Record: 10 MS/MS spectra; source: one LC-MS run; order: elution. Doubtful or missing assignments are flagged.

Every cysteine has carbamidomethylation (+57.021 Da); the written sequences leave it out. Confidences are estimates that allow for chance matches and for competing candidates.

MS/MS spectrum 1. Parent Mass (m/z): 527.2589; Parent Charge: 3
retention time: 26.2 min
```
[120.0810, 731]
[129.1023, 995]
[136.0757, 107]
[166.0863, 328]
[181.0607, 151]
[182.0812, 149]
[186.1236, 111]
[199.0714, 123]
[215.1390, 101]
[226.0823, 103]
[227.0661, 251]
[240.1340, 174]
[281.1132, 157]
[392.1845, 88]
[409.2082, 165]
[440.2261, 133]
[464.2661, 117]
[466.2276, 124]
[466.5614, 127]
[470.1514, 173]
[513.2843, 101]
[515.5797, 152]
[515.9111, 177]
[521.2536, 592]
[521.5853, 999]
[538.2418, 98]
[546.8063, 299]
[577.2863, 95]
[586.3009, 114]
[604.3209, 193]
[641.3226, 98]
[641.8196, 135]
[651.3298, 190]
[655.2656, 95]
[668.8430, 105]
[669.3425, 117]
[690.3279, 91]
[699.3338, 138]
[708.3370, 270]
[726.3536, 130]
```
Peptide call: QDEDGKKQLEKDF
Certainty: 99%
Precursor mass error: +1.5 ppm | Order taken from the database: G5-Q8, L9-E10
Ions assigned:
120.08: Imm-F
166.09: y1
186.12: int. GK
226.08: b2-H2O
227.07: b2-NH3
281.11: y2
392.18: y3-NH3
409.21: y3
470.15: b4-H2O
521.25: p-H2O^3
521.59: p-NH3^3
546.81: y9^2
604.32: y10^2
641.32: b11-H2O^2
641.82: b11-NH3^2
651.33: y5
655.27: b6-H2O
668.84: y11^2
669.34: y11^2+i
699.33: b12-NH3^2
726.35: y12^2

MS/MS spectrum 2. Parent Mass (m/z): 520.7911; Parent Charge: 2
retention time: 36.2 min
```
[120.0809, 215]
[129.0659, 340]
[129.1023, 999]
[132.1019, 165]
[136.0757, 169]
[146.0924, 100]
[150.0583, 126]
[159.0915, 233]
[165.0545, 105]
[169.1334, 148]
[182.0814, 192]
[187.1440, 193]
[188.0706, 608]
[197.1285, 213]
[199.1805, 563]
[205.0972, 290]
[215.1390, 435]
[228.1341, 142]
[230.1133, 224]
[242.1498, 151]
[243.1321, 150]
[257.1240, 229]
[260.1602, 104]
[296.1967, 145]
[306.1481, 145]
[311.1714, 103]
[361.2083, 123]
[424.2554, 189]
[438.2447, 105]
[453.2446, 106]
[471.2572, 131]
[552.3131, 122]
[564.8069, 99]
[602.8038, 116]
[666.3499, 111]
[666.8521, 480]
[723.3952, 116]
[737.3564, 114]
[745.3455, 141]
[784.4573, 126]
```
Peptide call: GAQPVVQTQL
Certainty: 99%
Precursor mass error: +1.4 ppm | Order taken from the database: G1-A2, P4-V5
Ions assigned:
129.07: b2
132.10: y1
242.15: y2-H2O
243.13: y2-NH3
257.12: b3
260.16: y2
361.21: y3
453.24: b5
471.26: y4-H2O
552.31: b6
784.46: y7

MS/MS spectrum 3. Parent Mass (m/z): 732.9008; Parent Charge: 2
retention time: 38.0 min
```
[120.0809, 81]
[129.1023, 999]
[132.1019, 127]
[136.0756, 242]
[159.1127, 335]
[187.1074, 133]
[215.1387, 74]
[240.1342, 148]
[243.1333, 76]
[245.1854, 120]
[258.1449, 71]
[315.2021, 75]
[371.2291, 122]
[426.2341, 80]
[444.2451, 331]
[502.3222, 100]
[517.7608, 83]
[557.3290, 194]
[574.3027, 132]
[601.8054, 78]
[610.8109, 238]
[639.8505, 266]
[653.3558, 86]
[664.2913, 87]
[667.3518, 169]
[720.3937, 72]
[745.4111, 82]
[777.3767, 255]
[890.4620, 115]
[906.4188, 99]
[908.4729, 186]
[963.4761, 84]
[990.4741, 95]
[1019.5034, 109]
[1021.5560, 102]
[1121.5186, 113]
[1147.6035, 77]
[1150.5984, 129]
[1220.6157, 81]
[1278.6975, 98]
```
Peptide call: SVKEIYNEKELL
Certainty: 99%
Precursor mass error: -0.1 ppm | Order taken from the database: S1-V2, N7-E8, K9-E10
Ions assigned:
132.10: y1
136.08: Imm-Y
159.11: a2
187.11: b2
215.14: int. EI-CO
240.13: int. KE-H2O
243.13: int. EI
245.19: y2
258.14: int. KE
315.20: b3
371.23: int. KEI
426.23: b4-H2O
444.25: b4
502.32: y4
557.33: b5
601.81: b10-H2O^2
610.81: b10^2
639.85: y10^2
667.35: b11^2
720.39: b6
745.41: y6
890.46: y7-H2O
908.47: y7
963.48: b8
1021.56: y8
1150.60: y9
1220.62: b10
1278.70: y10

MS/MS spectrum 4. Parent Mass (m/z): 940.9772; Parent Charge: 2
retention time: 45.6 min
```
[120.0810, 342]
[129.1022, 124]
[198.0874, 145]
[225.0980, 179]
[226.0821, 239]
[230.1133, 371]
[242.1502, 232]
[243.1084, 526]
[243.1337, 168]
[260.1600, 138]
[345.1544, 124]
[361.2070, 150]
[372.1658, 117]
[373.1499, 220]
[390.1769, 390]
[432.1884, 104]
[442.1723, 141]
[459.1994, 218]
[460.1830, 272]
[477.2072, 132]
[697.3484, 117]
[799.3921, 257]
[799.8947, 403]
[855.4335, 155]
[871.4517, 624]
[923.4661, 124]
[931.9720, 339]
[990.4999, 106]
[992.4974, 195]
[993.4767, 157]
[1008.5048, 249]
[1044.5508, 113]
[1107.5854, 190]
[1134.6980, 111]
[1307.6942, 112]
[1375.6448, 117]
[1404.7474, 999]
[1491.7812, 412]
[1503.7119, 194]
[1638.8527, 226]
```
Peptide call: QNFSPTVVHPGDLQTQL
Certainty: 99%
Precursor mass error: -1.6 ppm | Order taken from the database: Q1-N2, T6-V7, P10-Q14, Q16-L17
Ions assigned:
120.08: Imm-F
225.10: b2-H2O
226.08: b2-NH3
230.11: int. QT
242.15: y2-H2O
243.11: b2
243.13: y2-NH3
260.16: y2
361.21: y3
372.17: b3-H2O
373.15: b3-NH3
390.18: b3
459.20: b4-H2O
460.18: b4-NH3
477.21: b4
855.43: b8-H2O
871.45: y8
931.97: p-H2O^2
990.50: y9-H2O
992.50: b9-H2O
993.48: b9-NH3
1008.50: y9
1107.59: y10
1307.69: y12
1404.75: y13
1491.78: y14
1503.71: b14-NH3
1638.85: y15

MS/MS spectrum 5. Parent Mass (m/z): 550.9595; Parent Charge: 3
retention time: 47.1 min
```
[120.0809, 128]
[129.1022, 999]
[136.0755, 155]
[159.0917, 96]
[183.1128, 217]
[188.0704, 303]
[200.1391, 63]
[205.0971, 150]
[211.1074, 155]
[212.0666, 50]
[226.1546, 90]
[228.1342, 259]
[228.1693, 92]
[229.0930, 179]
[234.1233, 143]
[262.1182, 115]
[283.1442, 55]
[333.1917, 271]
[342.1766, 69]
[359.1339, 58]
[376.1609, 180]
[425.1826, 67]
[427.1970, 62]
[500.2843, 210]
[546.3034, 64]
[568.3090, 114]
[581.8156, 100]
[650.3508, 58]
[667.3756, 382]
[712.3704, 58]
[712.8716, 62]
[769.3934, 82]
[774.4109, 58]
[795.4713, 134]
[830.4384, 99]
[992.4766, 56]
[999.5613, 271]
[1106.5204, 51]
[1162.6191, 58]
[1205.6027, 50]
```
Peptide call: LNNFYPKDINVKW
Certainty: 99%
Precursor mass error: +0.1 ppm | Order taken from the database: P6-K7, N10-V11
Ions assigned:
120.08: Imm-F
136.08: Imm-Y
159.09: Imm-W
200.14: a2
205.10: y1
211.11: b2-NH3
228.13: b2
333.19: y2
342.18: b3
376.16: int. NNF
425.18: int. NFY
500.28: y8^2
546.30: y4
568.31: int. PKDIN
581.82: y9^2
667.38: int. PKDINV
712.37: y11^2
712.87: y11^2+i
769.39: y12^2
774.41: y6
992.48: b8
999.56: y8
1162.62: y9

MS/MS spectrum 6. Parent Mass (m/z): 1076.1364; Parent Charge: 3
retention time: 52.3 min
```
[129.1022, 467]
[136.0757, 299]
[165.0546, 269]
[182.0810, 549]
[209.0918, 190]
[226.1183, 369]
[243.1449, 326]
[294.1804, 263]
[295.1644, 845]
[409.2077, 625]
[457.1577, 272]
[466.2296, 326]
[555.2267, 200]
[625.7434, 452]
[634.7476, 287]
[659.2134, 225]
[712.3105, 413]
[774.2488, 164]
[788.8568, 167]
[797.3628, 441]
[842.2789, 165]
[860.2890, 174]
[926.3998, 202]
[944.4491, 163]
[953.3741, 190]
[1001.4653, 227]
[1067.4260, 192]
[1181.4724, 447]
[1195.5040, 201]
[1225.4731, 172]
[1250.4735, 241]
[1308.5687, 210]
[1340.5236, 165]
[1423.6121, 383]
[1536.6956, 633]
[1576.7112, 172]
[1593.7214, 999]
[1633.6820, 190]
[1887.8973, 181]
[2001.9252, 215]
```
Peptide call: NKPGGPMDEGPDLDLGPPVDPDEDSDNSAIY
Certainty: 90%
Precursor mass error: -1.8 ppm | Order taken from the database: N1-K2, P3-D8, G10-D12, L13-D14, P17-V19, P21-A29
Ions assigned:
136.08: Imm-Y
182.08: y1
226.12: b2-NH3
243.14: b2
294.18: int. PPV
295.16: y2
409.21: int. PPVD
457.16: int. DPDE
555.23: int. PGGPMD
659.21: int. PDEDSD
712.31: b14^2
788.86: b16-NH3^2
797.36: b8
926.40: b9
1001.47: b20^2
1195.50: b12
1225.47: y11
1340.52: y12
1423.61: b14
1536.70: b15
1593.72: b16
1633.68: y15
2001.93: b20

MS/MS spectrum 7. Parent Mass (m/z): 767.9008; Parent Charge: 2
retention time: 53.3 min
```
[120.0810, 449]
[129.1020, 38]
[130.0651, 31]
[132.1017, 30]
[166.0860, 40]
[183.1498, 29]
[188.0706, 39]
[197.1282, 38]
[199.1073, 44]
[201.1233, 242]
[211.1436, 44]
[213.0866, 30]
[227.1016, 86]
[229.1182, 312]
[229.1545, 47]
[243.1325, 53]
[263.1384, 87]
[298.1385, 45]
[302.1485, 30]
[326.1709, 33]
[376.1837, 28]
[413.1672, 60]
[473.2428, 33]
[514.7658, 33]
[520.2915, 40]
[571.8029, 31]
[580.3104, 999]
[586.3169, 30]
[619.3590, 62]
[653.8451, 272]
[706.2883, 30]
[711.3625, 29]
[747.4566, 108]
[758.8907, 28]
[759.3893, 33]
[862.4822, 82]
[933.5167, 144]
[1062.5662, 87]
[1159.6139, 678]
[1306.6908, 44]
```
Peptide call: DLFPEADKVRTML
Certainty: 99%
Precursor mass error: +0.6 ppm | Order taken from the database: D1-L2
Ions assigned:
120.08: Imm-F
132.10: y1
199.11: int. PE-CO
201.12: a2
227.10: int. PE
229.12: b2
263.14: y2
298.14: int. PEA
376.18: b3
413.17: int. PEAD
473.24: b4
520.29: y4
571.80: y10-NH3^2
580.31: y10^2
586.32: b10^2
619.36: y5
653.85: y11^2
747.46: y6
758.89: p-H2O^2
759.39: p-NH3^2
862.48: y7
933.52: y8
1062.57: y9
1159.61: y10
1306.69: y11

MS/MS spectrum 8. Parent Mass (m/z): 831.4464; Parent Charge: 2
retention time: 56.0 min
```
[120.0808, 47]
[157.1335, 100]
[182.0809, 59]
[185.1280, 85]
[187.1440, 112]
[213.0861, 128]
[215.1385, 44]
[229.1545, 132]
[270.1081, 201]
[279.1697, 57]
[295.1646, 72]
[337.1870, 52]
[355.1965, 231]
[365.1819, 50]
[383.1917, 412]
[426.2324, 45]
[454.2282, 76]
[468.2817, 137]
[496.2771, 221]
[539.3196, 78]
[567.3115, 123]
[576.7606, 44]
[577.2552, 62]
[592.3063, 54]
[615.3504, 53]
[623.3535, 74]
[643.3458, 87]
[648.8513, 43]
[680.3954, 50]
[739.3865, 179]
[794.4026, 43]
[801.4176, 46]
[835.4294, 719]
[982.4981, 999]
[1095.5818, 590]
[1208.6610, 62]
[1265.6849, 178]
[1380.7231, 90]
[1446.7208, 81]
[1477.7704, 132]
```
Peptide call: LAPDGLIFPDRATLY
Certainty: 99%
Precursor mass error: -2.5 ppm | Order taken from the database: L1-A2, P9-D10, R11-T13
Ions assigned:
120.08: Imm-F
157.13: a2
182.08: y1
185.13: b2
187.14: int. TL-CO
213.09: int. PD
215.14: int. TL
270.11: int. PDG
295.16: y2
383.19: int. PDGL
426.23: a5
454.23: b5
496.28: int. PDGLI
539.32: a6
567.31: b6
623.35: y5
643.35: int. PDGLIF
680.40: b7
739.39: y13^2
835.43: y7
982.50: y8
1095.58: y9
1208.66: y10
1265.68: y11
1380.72: y12
1477.77: y13

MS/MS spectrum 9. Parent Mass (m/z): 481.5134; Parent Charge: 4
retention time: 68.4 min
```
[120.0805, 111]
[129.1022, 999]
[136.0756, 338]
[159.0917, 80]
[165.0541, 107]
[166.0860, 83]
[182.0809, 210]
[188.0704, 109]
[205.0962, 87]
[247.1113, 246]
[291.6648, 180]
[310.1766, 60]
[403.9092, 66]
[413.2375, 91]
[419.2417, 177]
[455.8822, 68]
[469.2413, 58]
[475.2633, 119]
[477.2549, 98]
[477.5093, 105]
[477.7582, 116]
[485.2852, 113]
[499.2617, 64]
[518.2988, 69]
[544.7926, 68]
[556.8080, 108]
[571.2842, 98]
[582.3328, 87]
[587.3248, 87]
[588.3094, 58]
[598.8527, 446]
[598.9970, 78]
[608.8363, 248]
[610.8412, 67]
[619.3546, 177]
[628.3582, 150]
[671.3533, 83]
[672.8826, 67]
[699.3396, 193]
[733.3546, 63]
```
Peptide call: (+42.01)-SDRLGQITKGKDGKSKY
Certainty: 90%
Precursor mass error: +1.2 ppm | Order taken from the database: S1-G5, I7-D12, G13-S15
Ions assigned:
136.08: Imm-Y
182.08: y1
291.66: y5^2
310.18: y2
477.25: p-NH3^4
477.51: p-NH3^4+i
477.76: p-NH3^4+2i
571.28: b5
582.33: y5
671.35: b12^2
699.34: b6

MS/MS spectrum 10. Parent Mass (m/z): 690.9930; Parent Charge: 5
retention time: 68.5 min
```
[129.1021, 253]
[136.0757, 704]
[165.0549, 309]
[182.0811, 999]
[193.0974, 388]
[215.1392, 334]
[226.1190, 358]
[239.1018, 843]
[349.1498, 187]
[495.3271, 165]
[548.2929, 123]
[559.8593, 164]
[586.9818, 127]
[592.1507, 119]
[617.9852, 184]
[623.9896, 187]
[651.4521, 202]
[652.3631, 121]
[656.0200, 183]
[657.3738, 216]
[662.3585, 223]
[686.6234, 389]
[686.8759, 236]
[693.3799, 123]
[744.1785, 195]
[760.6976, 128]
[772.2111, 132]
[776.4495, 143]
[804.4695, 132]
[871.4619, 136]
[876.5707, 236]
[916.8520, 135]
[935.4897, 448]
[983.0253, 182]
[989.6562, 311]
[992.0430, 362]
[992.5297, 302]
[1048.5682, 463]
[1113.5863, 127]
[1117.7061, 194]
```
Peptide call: EITEQRKIDQKAVDSQILPKIKAIPQLQGY
Certainty: 60%
Ions assigned:
136.08: Imm-Y
182.08: y1
215.14: a2
226.12: int. PQ
239.10: y2
349.15: y3-H2O
548.29: b9-H2O^2
623.99: b16^3
651.45: int. PKIKAI
871.46: b15^2
935.49: b16^2
983.03: b17-H2O^2
992.04: b17^2
1048.57: b18^2
1113.59: b9

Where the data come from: Sample from Homo sapiens. Experimental condition: strain: HEK 293T; extract: chymotrypsin digest. Enzymatic digestion was performed using chymotrypsin. Recorded with HCD fragmentation (instrument: Q Exactive).